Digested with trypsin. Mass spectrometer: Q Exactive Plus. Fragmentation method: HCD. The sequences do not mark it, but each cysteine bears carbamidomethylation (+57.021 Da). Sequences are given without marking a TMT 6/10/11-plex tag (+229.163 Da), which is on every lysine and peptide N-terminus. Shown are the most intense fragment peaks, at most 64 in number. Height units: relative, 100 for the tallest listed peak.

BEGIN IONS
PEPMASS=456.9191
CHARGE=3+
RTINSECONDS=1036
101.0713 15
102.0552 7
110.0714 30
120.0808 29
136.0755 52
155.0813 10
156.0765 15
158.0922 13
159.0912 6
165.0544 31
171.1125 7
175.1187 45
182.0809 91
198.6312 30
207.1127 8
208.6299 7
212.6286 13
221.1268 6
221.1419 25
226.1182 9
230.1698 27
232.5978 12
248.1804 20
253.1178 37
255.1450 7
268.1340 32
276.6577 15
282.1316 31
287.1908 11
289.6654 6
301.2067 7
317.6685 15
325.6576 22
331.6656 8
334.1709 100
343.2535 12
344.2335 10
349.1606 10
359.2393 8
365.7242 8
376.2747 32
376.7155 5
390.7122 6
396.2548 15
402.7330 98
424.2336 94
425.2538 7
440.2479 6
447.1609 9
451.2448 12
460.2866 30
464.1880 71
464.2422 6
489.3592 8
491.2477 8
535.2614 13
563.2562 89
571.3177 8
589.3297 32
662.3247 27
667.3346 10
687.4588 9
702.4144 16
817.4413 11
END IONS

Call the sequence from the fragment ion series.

The precursor has m/z 456.9191 and charge 3+, which gives a neutral mass of 1367.735 Da.

y series, read from the C-terminus, beginning at water plus a proton (19.018):
y1 175.1187: +156.1009 = R
y3 359.2393: +184.1206 = a mass that would fit A + L/I
y4 460.2866: +101.0473 = T
y5 589.3297: +129.0431 = E
y6 702.4144: +113.0847 = L/I
y7 817.4413: +115.0269 = D
Subtracting the last y ion from MH+: 551.30 = a gap that this step does not resolve

For the b series, read from the N-terminus and start from a proton (1.007):
b1 287.1908: +286.1835 = G with the terminal +229.16
b(n) 667.3346: +380.1438 = a gap that this step does not resolve

Between the cleavages of b 287.1908 and y 817.4413, by the precursor mass: 265.12 = a mass that would fit H + Q

These singly charged ions give only part of the sequence: G[265.12 Da]DLET[184.1206 Da]R. Any L could be I.

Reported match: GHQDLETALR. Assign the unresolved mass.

- HQ: calculated 265.117, observed 265.12
- AL: calculated 184.121, observed 184.1206
The whole peptide comes to 1367.736 Da, against 1367.735 measured.

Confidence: confident
Annotated peaks:
175.12,y(1)
359.24,y(3)
460.29,y(4)
589.33,y(5)
702.41,y(6)
817.44,y(7)
287.19,b(1)
212.63,b(2) 2+
276.66,b(3) 2+
667.33,b(4)
334.17,b(4) 2+
390.71,b(5) 2+
158.09,y(1)-NH3
571.32,y(5)-H2O
325.66,b(4)-NH3 2+
396.25,a(2)
451.24,prec-NH3 3+
101.07,immonium Q
102.06,immonium E
110.07,immonium H
230.17,whole tag